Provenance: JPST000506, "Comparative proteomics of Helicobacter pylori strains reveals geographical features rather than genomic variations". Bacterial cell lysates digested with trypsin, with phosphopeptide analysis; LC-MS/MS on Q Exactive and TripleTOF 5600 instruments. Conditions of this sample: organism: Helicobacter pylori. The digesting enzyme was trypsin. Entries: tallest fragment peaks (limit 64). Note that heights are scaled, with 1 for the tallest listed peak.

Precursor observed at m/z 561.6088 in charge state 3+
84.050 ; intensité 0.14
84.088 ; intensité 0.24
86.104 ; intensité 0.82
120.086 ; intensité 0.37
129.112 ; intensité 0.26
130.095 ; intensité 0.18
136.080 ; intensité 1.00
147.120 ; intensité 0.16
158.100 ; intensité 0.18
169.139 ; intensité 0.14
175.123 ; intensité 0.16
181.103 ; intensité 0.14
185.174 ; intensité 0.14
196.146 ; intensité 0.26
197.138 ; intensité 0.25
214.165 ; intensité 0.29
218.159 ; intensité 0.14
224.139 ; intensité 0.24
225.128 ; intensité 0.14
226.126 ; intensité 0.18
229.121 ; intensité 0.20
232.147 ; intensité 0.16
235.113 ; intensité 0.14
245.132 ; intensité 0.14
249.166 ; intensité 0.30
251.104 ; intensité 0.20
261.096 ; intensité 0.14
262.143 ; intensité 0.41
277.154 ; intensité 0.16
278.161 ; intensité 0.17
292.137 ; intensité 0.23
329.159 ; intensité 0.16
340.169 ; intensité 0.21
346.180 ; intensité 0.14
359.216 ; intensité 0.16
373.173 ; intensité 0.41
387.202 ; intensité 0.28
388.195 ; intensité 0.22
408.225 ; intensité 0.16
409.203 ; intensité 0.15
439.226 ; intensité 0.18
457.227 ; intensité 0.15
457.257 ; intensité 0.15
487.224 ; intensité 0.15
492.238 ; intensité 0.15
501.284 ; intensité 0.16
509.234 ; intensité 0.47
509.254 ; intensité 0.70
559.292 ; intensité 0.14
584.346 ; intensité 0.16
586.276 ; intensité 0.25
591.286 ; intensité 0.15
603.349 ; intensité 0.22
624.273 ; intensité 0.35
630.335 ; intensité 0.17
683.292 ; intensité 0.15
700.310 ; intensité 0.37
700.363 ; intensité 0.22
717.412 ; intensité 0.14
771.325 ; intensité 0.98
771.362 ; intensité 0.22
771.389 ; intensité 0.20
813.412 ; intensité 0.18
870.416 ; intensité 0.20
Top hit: NDKVENIVFDYNGR (confidence 0.99)
Modifications: none; Mass error: -0.8 ppm; Share of listed intensity explained: 31%; Bond coverage: 10 of 13; Neutral mass: 1681.805 Da; Residues the ladder does not order: N1-V4
Annotated peaks:
- y1+, 175.123
- y2+, 232.147
- y3+, 346.180
- y4+, 509.254
- y5+, 624.273
- y6+, 771.325
- y7+, 870.416
- y8++, 492.238
- b4+, 457.227
- b4++, 229.121
- b5+, 586.276
- b6+, 700.310
- b7+, 813.412
- y3-NH3+, 329.159
- b3-H2O+, 340.169
- b4-H2O+, 439.226
- b6-NH3+, 683.292
- R immonium, 129.112